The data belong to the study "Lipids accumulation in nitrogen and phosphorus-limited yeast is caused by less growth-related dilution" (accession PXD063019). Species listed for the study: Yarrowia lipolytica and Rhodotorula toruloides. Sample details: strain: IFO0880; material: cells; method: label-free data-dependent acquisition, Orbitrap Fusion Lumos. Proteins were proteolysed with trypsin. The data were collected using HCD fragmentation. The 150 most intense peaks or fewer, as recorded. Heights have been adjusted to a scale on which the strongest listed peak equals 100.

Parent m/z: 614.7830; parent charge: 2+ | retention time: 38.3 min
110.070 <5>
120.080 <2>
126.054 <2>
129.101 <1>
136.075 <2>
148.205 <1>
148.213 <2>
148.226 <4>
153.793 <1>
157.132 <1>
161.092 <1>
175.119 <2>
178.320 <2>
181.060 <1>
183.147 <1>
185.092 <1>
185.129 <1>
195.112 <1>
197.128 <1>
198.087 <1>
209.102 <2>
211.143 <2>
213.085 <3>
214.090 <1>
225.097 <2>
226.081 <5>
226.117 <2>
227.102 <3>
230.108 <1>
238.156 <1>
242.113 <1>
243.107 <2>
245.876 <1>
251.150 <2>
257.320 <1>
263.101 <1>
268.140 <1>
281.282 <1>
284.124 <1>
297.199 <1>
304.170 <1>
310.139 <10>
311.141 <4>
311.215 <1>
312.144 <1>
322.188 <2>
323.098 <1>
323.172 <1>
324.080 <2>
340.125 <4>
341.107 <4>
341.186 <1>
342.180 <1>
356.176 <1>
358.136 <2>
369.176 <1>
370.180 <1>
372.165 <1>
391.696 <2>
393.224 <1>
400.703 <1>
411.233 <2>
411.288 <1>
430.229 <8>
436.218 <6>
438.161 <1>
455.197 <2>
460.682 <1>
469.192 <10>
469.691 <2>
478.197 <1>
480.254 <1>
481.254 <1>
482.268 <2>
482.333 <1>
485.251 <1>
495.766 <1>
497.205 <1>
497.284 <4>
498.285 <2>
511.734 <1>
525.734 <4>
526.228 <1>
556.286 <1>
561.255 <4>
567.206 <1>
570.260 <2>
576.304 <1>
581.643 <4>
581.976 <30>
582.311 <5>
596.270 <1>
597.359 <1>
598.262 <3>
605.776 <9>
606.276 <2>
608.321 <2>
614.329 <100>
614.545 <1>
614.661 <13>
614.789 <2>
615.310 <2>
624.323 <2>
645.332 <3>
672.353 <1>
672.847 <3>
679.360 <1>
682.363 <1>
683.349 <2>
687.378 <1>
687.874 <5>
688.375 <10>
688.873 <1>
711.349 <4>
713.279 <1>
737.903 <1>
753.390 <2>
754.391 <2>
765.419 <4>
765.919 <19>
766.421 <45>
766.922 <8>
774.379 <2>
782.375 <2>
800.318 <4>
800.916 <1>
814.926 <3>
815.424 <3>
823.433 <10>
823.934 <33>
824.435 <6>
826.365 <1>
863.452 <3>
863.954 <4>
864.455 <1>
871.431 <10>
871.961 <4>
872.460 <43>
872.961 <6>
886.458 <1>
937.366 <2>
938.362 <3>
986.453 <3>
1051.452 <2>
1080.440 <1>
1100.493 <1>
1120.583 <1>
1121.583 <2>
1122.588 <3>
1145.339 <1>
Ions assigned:
161.092  y2 +AA
411.233  y4 +HL
482.268  y5 +A
645.332  y6 +Y
323.172  y6²⁺
774.379  y7 +E
871.431  y8 +P
436.218  y8²⁺
986.453  y9 +D
1100.493  y10 +N
243.107  b2 +QN
358.136  b3 +D
455.197  b4 +P
478.197  b8²⁺
570.260  b10²⁺ +LA
393.224  y4-H2O
225.097  b2-H2O
226.081  b2-NH3
340.125  b3-H2O
341.107  b3-NH3
438.161  b4-NH3
567.206  b5-NH3
800.318  b7-H2O
937.366  b8-H2O
938.362  b8-NH3
469.192  b8-H2O²⁺
1051.452  b9-NH3
525.734  b9-H2O²⁺
526.228  b9-NH3²⁺
561.255  b10-H2O²⁺
605.776  precursor-H2O²⁺
322.188  AHL internal
372.165  YAH internal
485.251  YAHL internal
598.262  PEYAH internal
711.349  PEYAHL internal
110.070  H immonium
136.075  Y immonium
469.691  b8-H2O²⁺ M+1
606.276  precursor-H2O²⁺ M+1
Best candidate: QNDPEYAHLAA 99%
Monoisotopic mass: 1227.5520 Da
Share of listed intensity explained: 19%
Bonds covered: 10 of 10
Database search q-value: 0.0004
Neutral mass: 1227.551 Da